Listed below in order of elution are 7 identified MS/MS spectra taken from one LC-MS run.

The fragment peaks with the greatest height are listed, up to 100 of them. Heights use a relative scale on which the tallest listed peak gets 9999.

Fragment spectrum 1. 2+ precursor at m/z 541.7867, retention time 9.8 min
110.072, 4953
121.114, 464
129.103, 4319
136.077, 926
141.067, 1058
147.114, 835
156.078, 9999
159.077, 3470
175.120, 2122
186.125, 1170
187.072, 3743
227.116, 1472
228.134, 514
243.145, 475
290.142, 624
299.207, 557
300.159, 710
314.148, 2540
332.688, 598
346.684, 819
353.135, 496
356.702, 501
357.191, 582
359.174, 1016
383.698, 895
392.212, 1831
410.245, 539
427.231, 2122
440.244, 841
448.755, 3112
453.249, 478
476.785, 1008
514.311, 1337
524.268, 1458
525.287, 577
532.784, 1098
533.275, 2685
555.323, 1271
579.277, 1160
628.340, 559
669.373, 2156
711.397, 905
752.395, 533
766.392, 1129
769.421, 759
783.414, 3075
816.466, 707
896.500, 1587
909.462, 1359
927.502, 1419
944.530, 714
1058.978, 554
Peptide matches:
1) GELNNKISAH, 0.99
Molecular formula: C45H75N15O16
Calculated mass: 1081.5516 Da
Measured neutral mass: 1081.559 Da
Order not fixed by the main ion series: G1-E2
Fragment matches: imm H 110.072; y1+ 156.078; a2+ 159.077; b2+ 187.072; y2+ 227.116; int(LN) 228.134; int(NK) 243.145; b3+ 300.159; y3+ 314.148; int(NNK) 357.191; y7-NH3++ 383.698; y7++ 392.212; y4+ 427.231; y8-NH3++ 440.244; y8++ 448.755; prec-H2O++ 532.784; prec-NH3++ 533.275; y5+ 555.323; y6+ 669.373; b7-NH3+ 752.395; y7-NH3+ 766.392; b7+ 769.421; y7+ 783.414; y8+ 896.500; b9+ 927.502

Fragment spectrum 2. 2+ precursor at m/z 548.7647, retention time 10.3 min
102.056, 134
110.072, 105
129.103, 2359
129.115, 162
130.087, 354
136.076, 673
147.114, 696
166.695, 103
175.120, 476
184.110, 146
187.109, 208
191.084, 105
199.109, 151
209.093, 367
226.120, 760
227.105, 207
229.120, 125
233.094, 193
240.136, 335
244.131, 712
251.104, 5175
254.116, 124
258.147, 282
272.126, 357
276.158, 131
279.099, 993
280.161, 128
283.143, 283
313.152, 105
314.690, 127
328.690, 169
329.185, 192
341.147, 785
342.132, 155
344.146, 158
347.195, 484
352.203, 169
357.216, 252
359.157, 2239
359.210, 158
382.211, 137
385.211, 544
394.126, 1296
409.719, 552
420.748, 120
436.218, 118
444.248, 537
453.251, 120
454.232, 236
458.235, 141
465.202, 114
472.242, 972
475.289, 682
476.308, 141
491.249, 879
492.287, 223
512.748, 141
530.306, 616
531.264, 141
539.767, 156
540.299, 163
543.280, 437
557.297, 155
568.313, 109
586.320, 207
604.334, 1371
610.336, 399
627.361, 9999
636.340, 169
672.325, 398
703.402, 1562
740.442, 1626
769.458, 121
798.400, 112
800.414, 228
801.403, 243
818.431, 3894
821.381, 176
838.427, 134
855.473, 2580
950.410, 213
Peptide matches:
1) DYDVEKAEK, 0.99
Molecular formula: C47H73N11O19
Calculated mass: 1095.5084 Da
Measured neutral mass: 1095.515 Da
Order not fixed by the main ion series: none
Fragment matches: imm E 102.056; y1-H2O+ 129.103; y1-NH3+ 130.087; imm Y 136.076; y1+ 147.114; a2+ 251.104; y2-H2O+ 258.147; y2+ 276.158; b2+ 279.099; y3-H2O+ 329.185; int(DVE) 344.146; y3+ 347.195; y6++ 352.203; int(VEK) 357.216; b3+ 394.126; y7++ 409.719; int(DVEK) 472.242; y4+ 475.289; y8++ 491.249; y5-H2O+ 586.320; y5+ 604.334; y6+ 703.402; y7-H2O+ 800.414; y7-NH3+ 801.403; y7+ 818.431; b7+ 821.381; b8+ 950.410

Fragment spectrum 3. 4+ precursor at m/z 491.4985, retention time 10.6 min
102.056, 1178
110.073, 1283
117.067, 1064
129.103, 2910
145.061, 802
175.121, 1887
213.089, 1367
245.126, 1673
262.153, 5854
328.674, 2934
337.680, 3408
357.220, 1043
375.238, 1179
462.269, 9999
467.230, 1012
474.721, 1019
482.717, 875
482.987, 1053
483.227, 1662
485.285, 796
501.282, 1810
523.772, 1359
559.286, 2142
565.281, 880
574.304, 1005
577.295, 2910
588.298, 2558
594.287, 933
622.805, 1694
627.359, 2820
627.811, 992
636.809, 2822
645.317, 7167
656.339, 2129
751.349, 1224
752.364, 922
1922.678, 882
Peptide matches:
1) GSAESHKHVLENPDSISR, 0.99
Molecular formula: C81H131N27O30
Calculated mass: 1961.9555 Da
Measured neutral mass: 1961.965 Da
Order not fixed by the main ion series: G1-S2, A3-V9
Fragment matches: imm E 102.056; imm H 110.073; a2+ 117.067; b2+ 145.061; y1+ 175.121; int(PD) 213.089; y2-NH3+ 245.126; y2+ 262.153; y6-H2O++ 328.674; y6++ 337.680; y3-H2O+ 357.220; y3+ 375.238; y4+ 462.269; b9++ 467.230; b10++ 523.772; y5-H2O+ 559.286; y5+ 577.295; b11++ 588.298; b12-NH3++ 636.809; b12++ 645.317; y6-H2O+ 656.339; b14++ 751.349

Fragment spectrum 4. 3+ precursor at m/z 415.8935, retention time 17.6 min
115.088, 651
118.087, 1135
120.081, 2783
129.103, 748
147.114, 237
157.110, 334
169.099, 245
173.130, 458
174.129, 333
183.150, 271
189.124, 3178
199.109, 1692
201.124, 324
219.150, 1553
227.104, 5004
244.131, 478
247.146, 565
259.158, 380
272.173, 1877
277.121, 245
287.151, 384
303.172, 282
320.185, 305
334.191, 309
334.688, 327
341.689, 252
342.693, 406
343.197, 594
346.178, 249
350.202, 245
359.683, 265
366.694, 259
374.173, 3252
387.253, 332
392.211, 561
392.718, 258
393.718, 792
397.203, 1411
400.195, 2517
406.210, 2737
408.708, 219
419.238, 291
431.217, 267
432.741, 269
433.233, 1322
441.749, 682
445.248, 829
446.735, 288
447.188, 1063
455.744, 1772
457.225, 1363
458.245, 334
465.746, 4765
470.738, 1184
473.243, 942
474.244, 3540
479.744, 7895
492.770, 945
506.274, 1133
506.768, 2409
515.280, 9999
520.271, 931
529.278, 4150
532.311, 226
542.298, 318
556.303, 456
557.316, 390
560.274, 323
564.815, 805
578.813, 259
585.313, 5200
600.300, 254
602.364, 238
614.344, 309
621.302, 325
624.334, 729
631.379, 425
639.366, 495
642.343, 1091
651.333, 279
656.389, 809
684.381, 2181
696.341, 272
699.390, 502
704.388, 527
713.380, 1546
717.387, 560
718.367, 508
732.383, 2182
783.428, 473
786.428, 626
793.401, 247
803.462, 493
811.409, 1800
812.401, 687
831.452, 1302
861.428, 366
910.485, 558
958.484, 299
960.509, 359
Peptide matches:
1) RGADGKPEFVVA, 0.99
Molecular formula: C55H88N16O17
Calculated mass: 1244.6513 Da
Measured neutral mass: 1244.659 Da
Order not fixed by the main ion series: R1-D4, G5-K6
Fragment matches: imm F 120.081; y2+ 189.124; b7++ 341.689; int(PEF) 374.173; b8-H2O++ 397.203; b4+ 400.195; b8++ 406.210; b9-H2O++ 470.738; int(PEFV) 473.243; b9++ 479.744; b10-H2O++ 520.271; b10++ 529.278; a6+ 557.316; b11++ 578.813; b6+ 585.313; b8-H2O+ 793.401; b8+ 811.409; b9+ 958.484

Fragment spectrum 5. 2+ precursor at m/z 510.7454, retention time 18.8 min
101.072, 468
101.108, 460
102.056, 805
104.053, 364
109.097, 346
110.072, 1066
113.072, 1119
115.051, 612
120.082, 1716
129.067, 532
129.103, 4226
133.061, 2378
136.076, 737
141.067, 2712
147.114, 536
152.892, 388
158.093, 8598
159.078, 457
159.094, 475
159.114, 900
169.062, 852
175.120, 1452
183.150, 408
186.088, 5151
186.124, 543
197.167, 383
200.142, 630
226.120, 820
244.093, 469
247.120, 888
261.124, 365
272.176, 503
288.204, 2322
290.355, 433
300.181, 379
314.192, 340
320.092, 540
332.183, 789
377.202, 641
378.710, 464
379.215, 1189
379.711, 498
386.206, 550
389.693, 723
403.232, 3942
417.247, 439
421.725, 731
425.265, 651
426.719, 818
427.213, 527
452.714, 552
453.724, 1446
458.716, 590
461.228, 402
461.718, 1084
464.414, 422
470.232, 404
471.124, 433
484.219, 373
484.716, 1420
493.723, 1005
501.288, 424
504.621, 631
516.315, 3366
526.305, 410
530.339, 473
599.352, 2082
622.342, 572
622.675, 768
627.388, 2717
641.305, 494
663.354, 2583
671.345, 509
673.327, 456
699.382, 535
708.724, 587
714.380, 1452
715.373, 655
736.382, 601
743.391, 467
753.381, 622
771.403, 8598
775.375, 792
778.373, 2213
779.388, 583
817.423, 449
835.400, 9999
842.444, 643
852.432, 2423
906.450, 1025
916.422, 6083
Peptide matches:
1) NAGDM(ox)IDRL, 0.99
Molecular formula: C40H69N13O16S
Calculated mass: 1019.4706 Da
Measured neutral mass: 1019.476 Da
Order not fixed by the main ion series: R8-L9
Fragment matches: imm M 104.053; a2+ 158.093; b2-NH3+ 169.062; b2+ 186.088; int(AGD) 244.093; y2+ 288.204; y5-CH4SO++ 300.181; int(GDM(ox)) 320.092; y5++ 332.183; y3-NH3+ 386.206; y6++ 389.693; y3+ 403.232; y8-CH4SO++ 421.725; y8++ 453.724; y4+ 516.315; y5-CH4SO+ 599.352; y5+ 663.354; y6-CH4SO+ 714.380; y7-CH4SO+ 771.403; y6+ 778.373; y7+ 835.400; y8-CH4SO+ 842.444

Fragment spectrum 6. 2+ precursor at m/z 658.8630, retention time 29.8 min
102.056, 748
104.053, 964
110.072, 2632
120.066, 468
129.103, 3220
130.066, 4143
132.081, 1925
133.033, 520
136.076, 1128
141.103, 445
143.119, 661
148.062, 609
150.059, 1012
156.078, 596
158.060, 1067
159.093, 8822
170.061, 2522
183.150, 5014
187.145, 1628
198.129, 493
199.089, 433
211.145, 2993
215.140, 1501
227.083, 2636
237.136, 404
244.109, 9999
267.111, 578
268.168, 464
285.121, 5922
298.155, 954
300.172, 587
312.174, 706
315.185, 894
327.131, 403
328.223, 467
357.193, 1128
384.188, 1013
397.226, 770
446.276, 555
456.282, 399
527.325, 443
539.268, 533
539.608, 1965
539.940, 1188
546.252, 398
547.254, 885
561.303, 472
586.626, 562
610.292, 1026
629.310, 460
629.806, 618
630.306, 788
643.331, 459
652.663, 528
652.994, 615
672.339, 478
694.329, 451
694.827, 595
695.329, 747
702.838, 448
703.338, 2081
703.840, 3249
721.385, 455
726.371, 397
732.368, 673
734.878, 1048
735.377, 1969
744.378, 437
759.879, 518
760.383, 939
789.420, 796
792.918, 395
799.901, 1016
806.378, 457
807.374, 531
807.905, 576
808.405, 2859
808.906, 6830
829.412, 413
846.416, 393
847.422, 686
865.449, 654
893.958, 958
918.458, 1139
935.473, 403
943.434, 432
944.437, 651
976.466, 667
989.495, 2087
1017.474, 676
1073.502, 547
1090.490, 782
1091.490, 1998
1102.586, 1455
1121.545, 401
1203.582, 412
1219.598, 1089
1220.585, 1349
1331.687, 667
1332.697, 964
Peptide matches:
1) TLLAEDLDTAVR, 0.85
Molecular formula: C56H97N15O21
Calculated mass: 1315.6983 Da
Measured neutral mass: 1315.711 Da
Order not fixed by the main ion series: T1-L2, T9-R12
Fragment matches: imm E 102.056; a2+ 187.145; b2+ 215.140; b3+ 328.223; y4+ 446.276; y5+ 561.303; b6+ 643.331; y7+ 789.420; y8+ 918.458; y9+ 989.495; y10+ 1102.586

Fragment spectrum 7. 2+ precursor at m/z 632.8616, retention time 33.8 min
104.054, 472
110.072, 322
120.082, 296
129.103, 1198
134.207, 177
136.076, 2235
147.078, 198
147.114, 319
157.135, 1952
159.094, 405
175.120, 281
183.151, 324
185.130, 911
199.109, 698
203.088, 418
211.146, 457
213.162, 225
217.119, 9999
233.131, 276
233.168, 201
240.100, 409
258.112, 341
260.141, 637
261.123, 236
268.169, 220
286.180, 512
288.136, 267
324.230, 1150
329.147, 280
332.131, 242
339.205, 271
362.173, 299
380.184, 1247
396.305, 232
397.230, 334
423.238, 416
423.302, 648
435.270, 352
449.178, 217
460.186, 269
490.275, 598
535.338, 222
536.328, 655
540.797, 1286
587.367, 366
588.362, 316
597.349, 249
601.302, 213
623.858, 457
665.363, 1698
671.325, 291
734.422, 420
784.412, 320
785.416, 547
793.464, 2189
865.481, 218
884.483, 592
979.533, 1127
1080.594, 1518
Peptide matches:
1) AITWKELFTR, 0.99
Molecular formula: C60H93N15O15
Calculated mass: 1263.6976 Da
Measured neutral mass: 1263.709 Da
Order not fixed by the main ion series: F8-T9
Fragment matches: imm F 120.082; a2+ 157.135; imm W 159.094; y1+ 175.120; b2+ 185.130; b3-H2O+ 268.169; b3+ 286.180; y6++ 397.230; y3+ 423.238; y7++ 490.275; y4+ 536.328; y8++ 540.797; y9++ 597.349; prec-H2O++ 623.858; y5+ 665.363; y6+ 793.464; y7+ 979.533; y8+ 1080.594

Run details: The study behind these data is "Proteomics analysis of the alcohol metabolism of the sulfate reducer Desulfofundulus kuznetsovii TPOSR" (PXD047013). The sample derives from Desulfofundulus sp. TPOSR. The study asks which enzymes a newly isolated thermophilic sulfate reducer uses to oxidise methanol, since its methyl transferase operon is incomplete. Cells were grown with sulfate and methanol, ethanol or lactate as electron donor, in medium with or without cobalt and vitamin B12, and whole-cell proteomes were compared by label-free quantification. Conditions of this sample: strain: TPOSR (DSM 110707); genome: GCF_011393055.1; material: cells; treatment: methanol (20 mM) as electron donor; time: mid-exponential phase. The digest was prepared with trypsin. Instrument and fragmentation method: Orbitrap Exploris 480, HCD.